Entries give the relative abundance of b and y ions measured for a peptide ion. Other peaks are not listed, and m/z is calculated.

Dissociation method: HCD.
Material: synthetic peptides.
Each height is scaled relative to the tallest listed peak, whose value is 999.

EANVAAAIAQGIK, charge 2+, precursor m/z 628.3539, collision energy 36
1055.621; 60 y11
941.578; 120 y10
842.509; 999 y9
771.472; 649 y8
700.435; 400 y7
629.398; 250 y6
627.310; 10 b7
556.273; 10 b6
516.314; 480 y5
485.235; 30 b5
445.277; 230 y4
414.198; 80 b4
317.218; 280 y3
315.130; 569 b3
260.197; 40 y2
201.087; 190 b2
147.113; 110 y1

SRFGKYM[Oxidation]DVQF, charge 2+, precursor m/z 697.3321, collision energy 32
1100.519; 409 b9
1001.451; 891 b8
886.424; 253 b7
739.389; 301 b6
614.793; 349 b10++
576.325; 457 b5
550.763; 397 b9++
501.229; 999 b8++
448.230; 205 b4
443.716; 457 b7++
370.198; 84 b6++
294.145; 457 y2
244.140; 325 b2
166.086; 385 y1

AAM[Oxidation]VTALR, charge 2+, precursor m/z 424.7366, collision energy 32
777.429; 20 y7
706.392; 220 y6
559.356; 999 y5
460.288; 939 y4
389.218; 30 y7++
359.240; 190 y3
353.699; 70 y6++
290.117; 190 b3
288.203; 80 y2
175.119; 300 y1
143.081; 250 b2

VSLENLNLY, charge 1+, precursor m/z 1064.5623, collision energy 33
883.488; 519 b8
770.404; 420 b7
656.361; 999 b6
543.277; 529 b5
429.234; 370 b4
300.192; 100 b3
295.165; 190 y2
187.108; 140 b2

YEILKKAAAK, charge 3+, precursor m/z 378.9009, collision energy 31
729.498; 619 y7
616.414; 911 y6
488.319; 911 y5
486.316; 911 y9++
421.795; 999 y8++
406.197; 101 b3
365.253; 809 y7++
360.224; 835 y4
308.711; 253 y6++
293.113; 898 b2
289.187; 291 y3
244.663; 63 y5++
218.150; 379 y2
147.113; 569 y1
145.097; 25 y3++

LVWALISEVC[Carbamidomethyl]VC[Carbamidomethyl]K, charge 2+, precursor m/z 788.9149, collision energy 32
1364.670; 200 y11
1178.591; 360 y10
1107.554; 519 y9
994.470; 789 y8
881.386; 999 y7
794.354; 200 y6
696.444; 50 b6
665.311; 300 y5
583.360; 240 b5
566.242; 370 y4
470.276; 579 b4
406.212; 170 y3
399.239; 300 b3
307.143; 410 y2
213.160; 180 b2
147.113; 70 y1